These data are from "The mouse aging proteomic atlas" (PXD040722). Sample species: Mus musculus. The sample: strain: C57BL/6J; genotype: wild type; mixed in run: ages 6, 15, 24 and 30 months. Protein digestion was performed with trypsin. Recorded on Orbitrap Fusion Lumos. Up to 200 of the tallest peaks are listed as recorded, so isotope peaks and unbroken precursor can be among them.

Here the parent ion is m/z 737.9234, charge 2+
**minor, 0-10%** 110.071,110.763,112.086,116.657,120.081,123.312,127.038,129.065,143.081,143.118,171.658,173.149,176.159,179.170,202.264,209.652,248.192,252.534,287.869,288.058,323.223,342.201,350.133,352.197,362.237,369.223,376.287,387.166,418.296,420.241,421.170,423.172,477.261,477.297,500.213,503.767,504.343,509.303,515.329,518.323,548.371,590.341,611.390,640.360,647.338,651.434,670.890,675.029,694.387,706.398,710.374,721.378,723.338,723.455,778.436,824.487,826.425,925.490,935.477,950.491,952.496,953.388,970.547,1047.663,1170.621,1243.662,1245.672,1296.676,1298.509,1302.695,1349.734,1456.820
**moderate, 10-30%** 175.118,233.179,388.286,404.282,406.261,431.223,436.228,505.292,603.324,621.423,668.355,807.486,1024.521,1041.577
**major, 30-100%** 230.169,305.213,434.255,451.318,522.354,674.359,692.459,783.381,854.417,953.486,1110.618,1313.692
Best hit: (+304.21)-EAYDAVAK(+304.21) - firm, 99%
Modified residues: a TMTpro tag on the N-terminus and a TMTpro tag on K8; Calculated mass: 1473.8324 Da; Precursor mass error: -0.1 ppm; Bonds covered: 7 of 7; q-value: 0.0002; Source protein: C3H1-type domain-containing protein (Zc3h7a, Q3UBH9); Location: 141-148; Neutral mass: 1473.832 Da; Order not fixed by the main ion series: none
Peak identities: 305.21: tag ion, 350.13: internal AYD, 406.26: a1, 421.17: internal AYDA, 434.26: b1, 451.32: y1, 477.26: y6-17^2+, 477.30: a2, 504.34: y2-18, 505.29: b2, 522.35: y2, 621.42: y3, 640.36: a3, 668.36: b3, 692.46: y4, 783.38: b4, 807.49: y5, 826.43: a5, 854.42: b5, 925.49: a6, 935.48: b6-18, 953.49: b6, 970.55: y6, 1024.52: b7, 1041.58: y7